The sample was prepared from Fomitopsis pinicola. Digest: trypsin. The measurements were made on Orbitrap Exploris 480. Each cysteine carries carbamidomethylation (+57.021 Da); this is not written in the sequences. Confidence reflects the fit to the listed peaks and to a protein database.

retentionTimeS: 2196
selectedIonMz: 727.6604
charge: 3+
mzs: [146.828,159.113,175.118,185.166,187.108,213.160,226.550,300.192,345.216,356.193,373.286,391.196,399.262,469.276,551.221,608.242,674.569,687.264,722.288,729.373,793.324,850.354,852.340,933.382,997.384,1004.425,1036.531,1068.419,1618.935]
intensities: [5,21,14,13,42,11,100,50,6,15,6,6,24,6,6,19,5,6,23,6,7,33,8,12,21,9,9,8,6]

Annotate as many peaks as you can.
a(2) 159.113
y(1) 175.118
internal VL-28 185.166
b(2) 187.108
internal VL 213.160
b(3) 300.192
y(3) 391.196
b(4) 399.262
y(4) 551.221
y(5) 608.242
y(6) 722.288
y(7) 793.324
y(8) 850.354
y(9)-64 933.382
y(9) 997.384
y(10)-64 1004.425
y(10) 1068.419

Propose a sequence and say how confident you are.
- SVLVVGSDAGNNAM[+15.9949]GANGCTDR, 99%